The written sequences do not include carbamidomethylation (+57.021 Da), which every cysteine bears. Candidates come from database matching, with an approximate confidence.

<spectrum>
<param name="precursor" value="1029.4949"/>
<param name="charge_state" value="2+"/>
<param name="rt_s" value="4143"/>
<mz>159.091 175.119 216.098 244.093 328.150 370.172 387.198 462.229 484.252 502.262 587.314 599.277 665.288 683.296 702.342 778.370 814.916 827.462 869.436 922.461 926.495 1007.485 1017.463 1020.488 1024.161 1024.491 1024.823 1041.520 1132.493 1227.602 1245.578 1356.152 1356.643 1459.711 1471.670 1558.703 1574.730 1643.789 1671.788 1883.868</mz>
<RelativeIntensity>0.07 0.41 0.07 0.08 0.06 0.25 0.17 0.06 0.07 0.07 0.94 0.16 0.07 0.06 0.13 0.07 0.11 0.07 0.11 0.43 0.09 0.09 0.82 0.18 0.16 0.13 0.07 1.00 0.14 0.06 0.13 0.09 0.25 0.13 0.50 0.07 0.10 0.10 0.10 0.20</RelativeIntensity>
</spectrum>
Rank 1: [+27.9949]-GELRDTILDWEDSLPDR
Probability correct: 85%
Mods: formylation on the N-terminus; Monoisotopic mass: 2056.9702 Da; Precursor mass error: +2.5 ppm; Matched intensity: 86%; Protein: NAD-dependent protein deacylase sirtuin-6 (SIRT6, Q8N6T7)
Fragment assignments:
159.091: W immonium
175.119: y1
328.150: b3
370.172: y3-NH3
387.198: y3
484.252: b4
587.314: y5
599.277: b5
683.296: b6-NH3
702.342: y6
922.461: y15++
926.495: b8
1017.463: y8
1020.488: precursor-H2O++
1024.491: b9-NH3
1041.520: b9
1132.493: y9
1227.602: b10
1245.578: y10
1356.643: b11
1459.711: y12
1471.670: b12
1558.703: b13
1574.730: y13
1643.789: a14
1671.788: b14
1883.868: b16

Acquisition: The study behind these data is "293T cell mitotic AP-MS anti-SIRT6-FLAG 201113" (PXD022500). The sample was obtained from Homo sapiens. Sample conditions: strain: HEK293T; material: cells; treatment: paclitaxel (mitotic arrest); time: mitosis; medium: DMEM with 10% fetal bovine serum; extract: anti-FLAG immunoprecipitation, in-gel digest. Digestion: trypsin. The instrument in this experiment was Q Exactive HF; ions were fragmented by HCD.